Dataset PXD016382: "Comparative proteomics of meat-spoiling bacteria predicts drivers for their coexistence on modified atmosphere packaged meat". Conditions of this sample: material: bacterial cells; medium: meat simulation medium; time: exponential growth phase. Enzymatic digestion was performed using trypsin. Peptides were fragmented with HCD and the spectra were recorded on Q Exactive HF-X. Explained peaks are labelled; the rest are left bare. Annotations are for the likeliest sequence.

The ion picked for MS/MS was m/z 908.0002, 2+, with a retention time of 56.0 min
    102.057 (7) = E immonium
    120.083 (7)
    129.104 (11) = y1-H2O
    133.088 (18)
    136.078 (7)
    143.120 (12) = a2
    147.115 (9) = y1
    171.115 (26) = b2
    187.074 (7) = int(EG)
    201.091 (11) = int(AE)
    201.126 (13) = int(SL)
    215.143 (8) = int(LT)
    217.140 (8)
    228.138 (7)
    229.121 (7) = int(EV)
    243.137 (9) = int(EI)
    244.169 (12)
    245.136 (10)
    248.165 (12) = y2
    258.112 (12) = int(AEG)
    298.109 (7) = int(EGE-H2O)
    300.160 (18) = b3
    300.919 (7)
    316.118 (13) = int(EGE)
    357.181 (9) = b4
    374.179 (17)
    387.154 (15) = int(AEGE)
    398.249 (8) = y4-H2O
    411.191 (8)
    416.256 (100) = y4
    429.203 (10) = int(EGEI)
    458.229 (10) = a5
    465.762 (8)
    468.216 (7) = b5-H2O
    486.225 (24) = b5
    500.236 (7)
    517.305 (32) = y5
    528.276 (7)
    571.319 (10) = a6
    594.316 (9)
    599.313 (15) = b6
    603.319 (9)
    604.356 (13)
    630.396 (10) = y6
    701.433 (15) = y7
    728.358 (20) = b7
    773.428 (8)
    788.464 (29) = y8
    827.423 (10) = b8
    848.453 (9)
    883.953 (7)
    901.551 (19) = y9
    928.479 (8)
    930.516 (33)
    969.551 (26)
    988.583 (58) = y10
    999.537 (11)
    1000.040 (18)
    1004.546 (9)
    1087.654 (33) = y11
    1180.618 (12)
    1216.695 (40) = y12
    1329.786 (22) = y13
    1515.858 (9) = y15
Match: VAEGEIEVSLSALTPATK (0.90)
Molecular formula: C79H135N19O29
Calculated monoisotopic mass: 1813.9673 Da
Precursor error: +10.2 ppm
Intensity explained: 70%
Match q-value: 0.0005
From protein: BIG2 domain-containing protein (CNY62_02435, A0A1D2KDJ9)
Location: 12-29
Protein's organism: Brochothrix thermosphacta
Measured neutral mass: 1813.986 Da